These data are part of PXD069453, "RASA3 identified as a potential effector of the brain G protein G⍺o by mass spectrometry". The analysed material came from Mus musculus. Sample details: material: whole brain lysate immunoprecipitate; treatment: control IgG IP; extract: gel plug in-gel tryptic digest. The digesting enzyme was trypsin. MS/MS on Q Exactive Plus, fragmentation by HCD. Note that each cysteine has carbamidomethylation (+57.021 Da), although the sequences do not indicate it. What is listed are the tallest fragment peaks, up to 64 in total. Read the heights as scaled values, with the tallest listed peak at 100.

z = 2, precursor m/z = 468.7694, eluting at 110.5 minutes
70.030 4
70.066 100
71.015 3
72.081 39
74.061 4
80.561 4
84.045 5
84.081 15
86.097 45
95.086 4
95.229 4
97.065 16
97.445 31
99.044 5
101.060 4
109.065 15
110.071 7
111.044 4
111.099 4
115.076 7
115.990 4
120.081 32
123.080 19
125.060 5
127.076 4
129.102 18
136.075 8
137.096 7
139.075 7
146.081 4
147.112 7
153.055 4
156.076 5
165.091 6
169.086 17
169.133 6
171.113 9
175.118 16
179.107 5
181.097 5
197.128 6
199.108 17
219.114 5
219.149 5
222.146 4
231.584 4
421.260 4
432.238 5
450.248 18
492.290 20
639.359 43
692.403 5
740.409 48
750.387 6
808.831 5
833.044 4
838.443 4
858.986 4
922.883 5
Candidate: VPTFAFVR
Certainty: very strong, 99%
Precursor error: +1.5 ppm
Bonds covered: 4 of 7
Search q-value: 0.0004
From protein: Up-regulator of cell proliferation (Urgcp, Q5NCI0)
Residues: 260-267
Organism: Mus musculus
Order not fixed by the main ion series: V1-P2, A5-V7
Assignments:
- P immonium, 70.066
- V immonium, 72.081
- T immonium, 74.061
- F immonium, 120.081
- a2, 169.133
- int PT-28, 171.113
- y1, 175.118
- int PT-18, 181.097
- b2, 197.128
- int PT, 199.108
- int FA, 219.114
- y4, 492.290
- y5, 639.359
- y6, 740.409